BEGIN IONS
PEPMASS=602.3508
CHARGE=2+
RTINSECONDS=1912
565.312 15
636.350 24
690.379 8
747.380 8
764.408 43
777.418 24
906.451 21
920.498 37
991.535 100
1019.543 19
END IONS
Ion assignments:
565.312 → y5
636.350 → y6 +A
764.408 → y7 +Q
920.498 → y9 +GV
991.535 → y10 +A
747.380 → y7-NH3
Peptide: LVAGVQAAVYGR 90%
PTMs: none
Formula: C54H90N16O15
Precursor error: +8.2 ppm
Cleavages seen: 5 of 11
Precursor neutral mass: 1202.687 Da

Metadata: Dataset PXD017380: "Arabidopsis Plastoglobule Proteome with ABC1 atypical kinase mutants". Sample species: Arabidopsis thaliana. Sample conditions: strain: Col-0; time: 2.5 weeks growth; medium: soil, 16 hour photoperiod. Enzyme used for proteolysis: trypsin. MS instrument: Q Exactive.